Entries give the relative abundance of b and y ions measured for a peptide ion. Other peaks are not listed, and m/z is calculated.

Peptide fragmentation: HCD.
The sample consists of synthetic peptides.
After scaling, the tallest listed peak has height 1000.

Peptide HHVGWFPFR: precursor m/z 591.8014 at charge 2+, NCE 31
908.478, 1000 <y7>
809.409, 760 <y6>
275.125, 550 <b2>
523.272, 400 <y8++>
175.119, 290 <y1>
1045.537, 190 <y8>
374.194, 110 <b3>
419.240, 50 <y3>
566.309, 50 <y4>
764.363, 40 <b6>
752.388, 30 <y5>

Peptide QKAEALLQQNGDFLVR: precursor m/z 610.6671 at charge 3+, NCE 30
820.431, 1000 <y7>
948.490, 759 <y8>
706.388, 574 <y6>
641.362, 537 <b6>
534.340, 500 <y4>
175.119, 315 <y1>
1076.548, 222 <y9>
754.446, 167 <b7>
274.187, 148 <y2>
387.271, 130 <y3>
649.367, 130 <y5>
377.727, 56 <b7++>
441.756, 56 <b8++>
528.278, 56 <b5>
882.504, 56 <b8>
457.241, 37 <b4>

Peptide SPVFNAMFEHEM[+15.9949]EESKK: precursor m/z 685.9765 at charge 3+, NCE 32
185.092, 1000 <b2>
886.885, 970 <y14++>
147.113, 730 <y1>
284.160, 640 <b3>
813.350, 570 <y13++>
756.329, 360 <y12++>
936.419, 300 <y15++>
655.290, 250 <y10++>
362.240, 210 <y3>
720.810, 210 <y11++>
1033.462, 210 <y8>
1309.573, 190 <y10>
896.403, 180 <y7>
1162.505, 160 <y9>
517.235, 150 <y8++>
275.208, 130 <y2>
491.282, 120 <y4>
545.272, 110 <b5>
767.360, 100 <y6>
431.229, 90 <b4>
1440.613, 70 <y11>
620.325, 60 <y5>

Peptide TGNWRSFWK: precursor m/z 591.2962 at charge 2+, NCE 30
849.400, 1000 <b7>
1035.479, 950 <b8>
147.113, 820 <y1>
333.192, 440 <y2>
540.772, 380 <y8++>
512.262, 250 <y7++>
909.473, 230 <y6>
723.394, 160 <y5>
615.300, 150 <b5>
159.076, 140 <b2>
702.332, 130 <b6>
1023.516, 130 <y7>
1080.537, 110 <y8>
273.119, 100 <b3>
567.293, 100 <y4>
518.243, 90 <b8++>
455.240, 70 <y6++>
480.261, 50 <y3>
459.199, 20 <b4>

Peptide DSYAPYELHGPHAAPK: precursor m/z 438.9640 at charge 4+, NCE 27
439.563, 1000 <y12+++>
658.841, 290 <y12++>
610.315, 270 <y11++>
463.242, 150 <y13+++>
244.166, 130 <y2>
407.720, 100 <y8++>
677.373, 90 <y7>
528.783, 80 <y10++>
203.066, 70 <b2>
464.262, 60 <y9++>
694.359, 50 <y13++>
147.113, 40 <y1>
339.190, 40 <y7++>
814.432, 40 <y8>
620.352, 30 <y6>
315.203, 20 <y3>
927.516, 20 <y9>
366.130, 10 <b3>
407.212, 10 <y11+++>

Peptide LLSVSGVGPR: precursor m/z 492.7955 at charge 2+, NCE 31
758.416, 1000 <y8>
572.315, 360 <y6>
227.175, 270 <b2>
671.383, 130 <y7>
485.283, 110 <y5>
314.207, 70 <b3>
329.193, 70 <y3>
871.500, 70 <y9>
175.119, 20 <y1>
428.262, 20 <y4>

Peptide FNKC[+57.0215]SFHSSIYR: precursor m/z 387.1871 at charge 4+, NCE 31
625.330, 1000 <y5>
338.182, 930 <y2>
538.298, 520 <y4>
175.119, 430 <y1>
578.764, 400 <y9++>
451.266, 320 <y3>
381.698, 310 <y6++>
762.389, 210 <y6>
461.205, 180 <b7++>
498.749, 130 <y8++>
466.891, 80 <y11+++>
262.119, 60 <b2>
428.877, 60 <y10+++>
637.276, 60 <b5>
996.490, 60 <y8>
642.811, 50 <y10++>
909.458, 50 <y7>
504.721, 40 <b8++>
269.653, 20 <y4++>
307.806, 10 <b7+++>

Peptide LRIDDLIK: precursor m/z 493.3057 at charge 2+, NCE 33
613.330, 1000 <b5>
726.414, 920 <b6>
147.113, 490 <y1>
839.499, 330 <b7>
260.197, 130 <y2>
498.303, 120 <b4>
373.281, 80 <y3>
488.308, 40 <y4>
716.419, 40 <y6>
307.169, 30 <b5++>
270.192, 20 <b2>

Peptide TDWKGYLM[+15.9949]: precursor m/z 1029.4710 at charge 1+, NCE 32
751.341, 1000 <b6>
588.278, 820 <b5>
403.161, 630 <b3>
627.317, 610 <y5>
813.396, 610 <y6>
864.425, 610 <b7>
279.137, 400 <y2>
531.256, 290 <b4>
166.053, 240 <y1>
499.222, 180 <y4>
217.082, 170 <b2>
442.201, 80 <y3>
928.423, 30 <y7>

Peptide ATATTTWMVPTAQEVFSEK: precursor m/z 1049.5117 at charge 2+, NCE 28
1135.563, 1000 <y10>
1365.672, 280 <y12>
1234.631, 260 <y11>
1551.751, 100 <y13>
510.256, 70 <y4>
963.460, 50 <b9>
609.324, 40 <y5>
864.392, 40 <b8>
733.352, 30 <b7>
345.177, 20 <b4>
363.187, 20 <y3>
547.272, 20 <b6>
738.367, 20 <y6>
866.425, 20 <y7>
173.092, 10 <b2>
937.463, 10 <y8>

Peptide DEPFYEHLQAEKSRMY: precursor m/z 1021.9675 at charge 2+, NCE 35
899.933, 1000 <y14++>
1012.488, 940 <y8>
1125.572, 890 <y9>
1262.631, 840 <y10>
884.429, 560 <y7>
1391.674, 530 <y11>
631.819, 500 <y10++>
684.350, 410 <y5>
245.077, 350 <b2>
342.130, 330 <b3>
777.872, 310 <y12++>
556.255, 270 <y4>
1554.737, 240 <y12>
813.392, 210 <y6>
489.198, 170 <b4>
918.363, 170 <b7>
696.340, 130 <y11++>
851.406, 120 <y13++>
652.261, 110 <b5>
1031.447, 90 <b8>
1701.805, 80 <y13>
469.223, 70 <y3>
781.304, 60 <b6>
964.454, 60 <y15++>
1159.505, 50 <b9>
1798.858, 50 <y14>
563.290, 40 <y9++>
182.081, 20 <y1>

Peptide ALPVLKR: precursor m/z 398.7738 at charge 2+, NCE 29
306.713, 1000 <y5++>
612.419, 590 <y5>
416.298, 250 <y3>
515.366, 140 <y4>
185.128, 80 <b2>
175.119, 70 <y1>
303.214, 30 <y2>
363.255, 20 <y6++>
258.187, 10 <y4++>